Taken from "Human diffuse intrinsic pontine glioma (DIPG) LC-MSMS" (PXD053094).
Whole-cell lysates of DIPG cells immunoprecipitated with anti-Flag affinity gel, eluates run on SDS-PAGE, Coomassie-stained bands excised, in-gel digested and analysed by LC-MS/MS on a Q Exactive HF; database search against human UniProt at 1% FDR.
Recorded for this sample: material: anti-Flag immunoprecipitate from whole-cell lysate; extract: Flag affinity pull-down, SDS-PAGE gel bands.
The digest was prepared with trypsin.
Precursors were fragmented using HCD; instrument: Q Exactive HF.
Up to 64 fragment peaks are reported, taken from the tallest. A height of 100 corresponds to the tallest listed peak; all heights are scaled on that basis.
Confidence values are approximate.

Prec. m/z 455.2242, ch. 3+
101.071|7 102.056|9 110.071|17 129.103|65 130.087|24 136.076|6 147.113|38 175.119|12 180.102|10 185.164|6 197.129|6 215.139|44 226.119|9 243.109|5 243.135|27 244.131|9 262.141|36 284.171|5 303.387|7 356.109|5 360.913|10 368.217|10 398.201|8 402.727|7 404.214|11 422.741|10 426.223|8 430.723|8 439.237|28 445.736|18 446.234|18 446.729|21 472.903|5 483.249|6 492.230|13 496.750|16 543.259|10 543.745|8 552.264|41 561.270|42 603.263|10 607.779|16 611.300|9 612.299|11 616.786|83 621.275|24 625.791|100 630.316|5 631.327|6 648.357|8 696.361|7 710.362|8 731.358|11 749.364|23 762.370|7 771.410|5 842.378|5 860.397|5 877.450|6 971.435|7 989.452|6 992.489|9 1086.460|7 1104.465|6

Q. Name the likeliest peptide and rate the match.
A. IEEDKKETEDK (near certain)

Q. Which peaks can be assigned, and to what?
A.
ion	m/z
y_1	147.113
y_2	262.141
y_4	492.230
y_5	621.275
y_6	749.364
y_7++	439.237
y_8	992.489
y_8++	496.750
y_9++	561.270
y_10++	625.791
b_2	243.135
y_1-H2O	129.103
y_1-NH3	130.087
y_2-H2O	244.131
y_5-H2O	603.263
y_6-H2O	731.358
y_7-NH3++	430.723
y_9-H2O++	552.264
y_10-H2O++	616.786
b_9-NH3++	543.259
a_2	215.139
imm(E)	102.056

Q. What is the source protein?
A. Histone deacetylase 2 (HDAC2, Q92769), residues 447 to 457.

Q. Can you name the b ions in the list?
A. b2.

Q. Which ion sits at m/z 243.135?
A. The signal at m/z 243.135 corresponds to b_2, namely the first 2 residues (IE), charge 1+.

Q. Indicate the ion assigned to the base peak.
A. The peak at m/z 625.791 is assigned to y_10++, which represents the last 10 residues (EEDKKETEDK), charge 2+.